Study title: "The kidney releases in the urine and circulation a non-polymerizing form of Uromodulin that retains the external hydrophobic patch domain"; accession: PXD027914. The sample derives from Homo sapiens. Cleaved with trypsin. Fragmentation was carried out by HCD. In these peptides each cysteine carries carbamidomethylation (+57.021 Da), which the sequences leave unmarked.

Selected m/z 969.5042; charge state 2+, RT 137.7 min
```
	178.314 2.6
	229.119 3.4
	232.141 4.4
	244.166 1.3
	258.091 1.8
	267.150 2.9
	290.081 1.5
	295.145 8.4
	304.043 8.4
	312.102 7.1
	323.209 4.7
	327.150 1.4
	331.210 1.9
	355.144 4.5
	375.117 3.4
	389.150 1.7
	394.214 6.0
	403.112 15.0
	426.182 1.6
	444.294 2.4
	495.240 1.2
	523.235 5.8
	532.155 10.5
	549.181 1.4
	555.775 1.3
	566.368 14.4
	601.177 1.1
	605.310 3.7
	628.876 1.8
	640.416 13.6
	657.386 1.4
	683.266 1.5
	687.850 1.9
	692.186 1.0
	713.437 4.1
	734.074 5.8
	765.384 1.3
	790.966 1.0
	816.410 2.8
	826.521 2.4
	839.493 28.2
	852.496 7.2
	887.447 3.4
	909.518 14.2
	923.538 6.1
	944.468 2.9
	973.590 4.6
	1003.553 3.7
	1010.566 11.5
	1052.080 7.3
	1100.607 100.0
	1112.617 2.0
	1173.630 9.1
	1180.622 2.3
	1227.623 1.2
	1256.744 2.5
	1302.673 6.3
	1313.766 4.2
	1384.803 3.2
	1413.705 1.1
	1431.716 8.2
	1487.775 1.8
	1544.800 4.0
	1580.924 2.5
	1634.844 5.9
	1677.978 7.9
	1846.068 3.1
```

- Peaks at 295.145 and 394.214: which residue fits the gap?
  For a gap of 99.069, the match is valine (V), with residue mass 99.068.

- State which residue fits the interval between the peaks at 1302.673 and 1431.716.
  The gap is 129.043, which matches glutamate (E), residue mass 129.043.

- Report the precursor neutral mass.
  1936.994 Da, i.e. (m/z − 1.00728) × 2.

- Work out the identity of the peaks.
  232.141 [y2], 331.210 [y3], 444.294 [y4], 640.416 [y6], 852.496 [y8], 909.518 [y9], 1010.566 [y10], 1173.630 [y11], 1302.673 [y12], 1431.716 [y13], 1544.800 [y14], 295.145 [b2], 394.214 [b3], 765.384 [b6], 1413.705 [y13-H2O], 267.150 [a2]

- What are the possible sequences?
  {"FFVIEEYTGPDPVLVGR": "99%"}

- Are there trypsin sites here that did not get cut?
  Zero.